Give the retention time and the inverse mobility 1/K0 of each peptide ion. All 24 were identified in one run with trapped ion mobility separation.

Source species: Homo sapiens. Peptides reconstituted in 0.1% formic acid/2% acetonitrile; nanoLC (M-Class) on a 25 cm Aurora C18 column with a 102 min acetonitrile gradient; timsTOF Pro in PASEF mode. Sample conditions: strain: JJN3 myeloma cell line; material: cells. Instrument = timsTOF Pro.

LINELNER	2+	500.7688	45.2	0.828
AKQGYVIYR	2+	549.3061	37.2	0.866
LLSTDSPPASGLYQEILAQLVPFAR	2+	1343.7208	118.7	1.391
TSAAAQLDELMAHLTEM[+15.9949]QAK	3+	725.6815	99.6	0.939
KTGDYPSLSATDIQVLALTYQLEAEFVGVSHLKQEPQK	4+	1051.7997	113.9	1.119
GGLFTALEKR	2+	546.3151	60.6	0.871
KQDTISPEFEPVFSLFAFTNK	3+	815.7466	110.6	0.926
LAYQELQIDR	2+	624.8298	67.1	0.907
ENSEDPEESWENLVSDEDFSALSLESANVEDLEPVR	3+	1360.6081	114.8	1.167
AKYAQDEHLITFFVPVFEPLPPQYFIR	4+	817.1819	111.9	1.037
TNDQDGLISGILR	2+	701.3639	86.2	0.973
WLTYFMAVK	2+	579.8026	94.9	0.873
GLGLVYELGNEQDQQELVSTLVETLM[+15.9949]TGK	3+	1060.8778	117.1	1.184
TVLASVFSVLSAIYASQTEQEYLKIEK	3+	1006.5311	118.2	1.200
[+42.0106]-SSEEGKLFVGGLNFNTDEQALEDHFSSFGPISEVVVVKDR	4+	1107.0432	110.2	1.156
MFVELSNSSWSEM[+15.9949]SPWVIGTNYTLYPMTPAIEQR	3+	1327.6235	112.6	1.163
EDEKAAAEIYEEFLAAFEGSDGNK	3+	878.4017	111.8	1.080
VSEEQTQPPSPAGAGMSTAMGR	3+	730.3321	60.4	0.885
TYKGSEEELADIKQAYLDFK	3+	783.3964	89.0	1.024
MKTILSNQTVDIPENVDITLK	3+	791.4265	93.3	0.933
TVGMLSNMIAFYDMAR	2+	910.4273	108.9	1.126
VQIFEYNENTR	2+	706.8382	64.2	0.973
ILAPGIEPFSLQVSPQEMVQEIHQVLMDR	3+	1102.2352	117.7	1.117
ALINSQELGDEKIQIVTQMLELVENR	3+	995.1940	112.9	1.044